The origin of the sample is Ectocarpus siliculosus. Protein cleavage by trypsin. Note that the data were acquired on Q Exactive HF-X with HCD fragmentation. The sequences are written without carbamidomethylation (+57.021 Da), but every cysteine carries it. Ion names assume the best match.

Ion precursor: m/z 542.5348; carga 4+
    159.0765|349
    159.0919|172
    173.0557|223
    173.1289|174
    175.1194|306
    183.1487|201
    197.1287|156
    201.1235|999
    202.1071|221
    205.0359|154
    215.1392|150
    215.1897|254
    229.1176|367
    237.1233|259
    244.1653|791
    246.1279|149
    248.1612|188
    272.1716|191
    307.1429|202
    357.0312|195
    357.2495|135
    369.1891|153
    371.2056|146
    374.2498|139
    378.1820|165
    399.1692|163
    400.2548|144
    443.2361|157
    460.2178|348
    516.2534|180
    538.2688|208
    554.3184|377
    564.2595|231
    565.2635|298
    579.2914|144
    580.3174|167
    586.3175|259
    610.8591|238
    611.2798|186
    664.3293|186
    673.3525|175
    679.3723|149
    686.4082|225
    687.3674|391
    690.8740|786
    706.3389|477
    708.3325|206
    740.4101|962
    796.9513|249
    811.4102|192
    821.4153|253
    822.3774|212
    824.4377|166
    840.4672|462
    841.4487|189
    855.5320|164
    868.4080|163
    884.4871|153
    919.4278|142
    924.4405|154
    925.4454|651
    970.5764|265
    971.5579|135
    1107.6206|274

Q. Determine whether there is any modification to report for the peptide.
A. No, there is none to report.

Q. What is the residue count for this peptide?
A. Length: 20 residues.

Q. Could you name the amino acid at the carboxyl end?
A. Residue: lysine (K).

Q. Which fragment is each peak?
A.
201.1235  a2
229.1176  b2
248.1612  y2
554.3184  y10^2
610.8591  y11^2
690.8740  y12^2
740.4101  y13^2
796.9513  y14^2
840.4672  y15^2
855.5320  y8
970.5764  y9
1107.6206  y10

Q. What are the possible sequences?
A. VEDGSSLVCIHDAARPLVTK (almost certain)

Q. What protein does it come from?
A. 2-C-methyl-D-erythritol 4-phosphate cytidylyltransferase, chloroplastic (CMS, D7G3Q7), residues 147 to 166.

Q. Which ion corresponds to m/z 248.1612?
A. The ion y2 gives the peak at m/z 248.1612; it corresponds to the last 2 residues (TK), charge 1+.

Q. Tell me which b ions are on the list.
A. b2.

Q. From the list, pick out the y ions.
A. y2, y8, y9, y10, y11, y12, y13, y14 and y15.